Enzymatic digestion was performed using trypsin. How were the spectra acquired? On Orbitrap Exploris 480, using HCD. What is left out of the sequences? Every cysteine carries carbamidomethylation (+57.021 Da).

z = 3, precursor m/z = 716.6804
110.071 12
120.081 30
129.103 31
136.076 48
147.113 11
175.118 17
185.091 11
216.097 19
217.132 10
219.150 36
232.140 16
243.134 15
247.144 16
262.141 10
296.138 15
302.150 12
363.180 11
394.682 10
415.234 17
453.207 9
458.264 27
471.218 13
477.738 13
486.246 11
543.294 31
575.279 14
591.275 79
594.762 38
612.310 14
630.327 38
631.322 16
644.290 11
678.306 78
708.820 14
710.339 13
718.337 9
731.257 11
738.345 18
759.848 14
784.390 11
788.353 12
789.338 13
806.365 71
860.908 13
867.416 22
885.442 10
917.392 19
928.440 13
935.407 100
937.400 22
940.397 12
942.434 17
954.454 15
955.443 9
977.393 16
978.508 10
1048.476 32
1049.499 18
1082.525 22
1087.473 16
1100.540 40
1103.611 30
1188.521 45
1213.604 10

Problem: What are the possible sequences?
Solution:
1) PFGIQSPGTSQIEQSPMMGR 0.99

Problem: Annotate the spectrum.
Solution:
175.118 → y(1)
232.140 → y(2)
363.180 → y(3)
591.275 → y(5)
296.138 → y(5)^2+
678.306 → y(6)
806.365 → y(7)
935.407 → y(8)
1048.476 → y(9)
759.848 → y(14)^2+
867.416 → y(16)^2+
302.150 → b(3)
415.234 → b(4)
543.294 → b(5)
630.327 → b(6)
784.390 → b(8)
885.442 → b(9)
1100.540 → b(11)
1213.604 → b(12)
788.353 → y(7)-18
789.338 → y(7)-17
394.682 → y(7)-18^2+
917.392 → y(8)-18
612.310 → b(6)-18
710.339 → b(7)-17
954.454 → b(10)-18
955.443 → b(10)-17
1082.525 → b(11)-18
217.132 → a(2)
185.091 → int. SP
216.097 → int. QS
243.134 → int. IE
471.218 → int. PGTSQ
120.081 → imm(F)

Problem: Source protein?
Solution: Synaptopodin (Synpo, Q8CC35), residues 474 to 493.

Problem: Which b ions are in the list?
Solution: b3, b4, b5, b6, b8, b9, b11 and b12.

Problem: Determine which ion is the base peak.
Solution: m/z 935.407 is identified as y(8), representing the last 8 residues (EQSPMMGR), charge 1+.